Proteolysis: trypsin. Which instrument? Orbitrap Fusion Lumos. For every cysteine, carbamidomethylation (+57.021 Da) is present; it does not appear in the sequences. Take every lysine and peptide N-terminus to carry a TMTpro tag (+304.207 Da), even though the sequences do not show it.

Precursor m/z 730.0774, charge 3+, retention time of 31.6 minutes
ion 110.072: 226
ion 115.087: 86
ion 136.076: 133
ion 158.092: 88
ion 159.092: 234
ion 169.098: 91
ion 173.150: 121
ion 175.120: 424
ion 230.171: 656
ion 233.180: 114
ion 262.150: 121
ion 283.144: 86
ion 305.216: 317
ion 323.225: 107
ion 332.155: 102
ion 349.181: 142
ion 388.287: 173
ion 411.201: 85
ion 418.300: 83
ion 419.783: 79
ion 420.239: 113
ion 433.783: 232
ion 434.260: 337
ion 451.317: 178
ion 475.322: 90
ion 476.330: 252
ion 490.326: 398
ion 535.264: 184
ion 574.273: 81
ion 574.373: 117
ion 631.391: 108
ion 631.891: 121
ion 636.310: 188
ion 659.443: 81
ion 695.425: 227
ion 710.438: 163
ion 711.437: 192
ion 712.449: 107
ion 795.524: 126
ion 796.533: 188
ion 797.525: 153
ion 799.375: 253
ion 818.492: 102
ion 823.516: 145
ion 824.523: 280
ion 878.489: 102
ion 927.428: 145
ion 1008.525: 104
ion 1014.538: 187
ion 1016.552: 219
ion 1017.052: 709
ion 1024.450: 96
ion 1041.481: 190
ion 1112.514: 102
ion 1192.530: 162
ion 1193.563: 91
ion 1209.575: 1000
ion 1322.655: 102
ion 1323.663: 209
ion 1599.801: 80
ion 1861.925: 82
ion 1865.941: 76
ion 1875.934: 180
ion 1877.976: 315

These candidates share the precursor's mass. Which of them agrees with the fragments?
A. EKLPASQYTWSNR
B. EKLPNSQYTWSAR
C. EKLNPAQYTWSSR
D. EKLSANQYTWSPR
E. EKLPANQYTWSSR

Answer: E
Matched b and y fragment ions: 9 for A, 7 for B, 14 for C, 6 for D and 17 for E.

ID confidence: firm
Interpreted peaks: imm. Y 136.08, y1-NH3 158.09, imm. W 159.09, internal PA 169.10, y1 175.12, y2 262.15, cleaved tag 305.22, y3-NH3 332.16, y3 349.18, internal PANQ 411.20, b2^2 433.78, b1 434.26, b3^2 490.33, y4 535.26, b5^2 574.37, b6^2 631.39, b6^2 iso1 631.89, y5 636.31, b7^2 695.43, y6 799.38, y7 927.43, y8-NH3 1024.45, y8 1041.48, y9 1112.51, y10-NH3 1192.53, y10 1209.58, y11 1322.66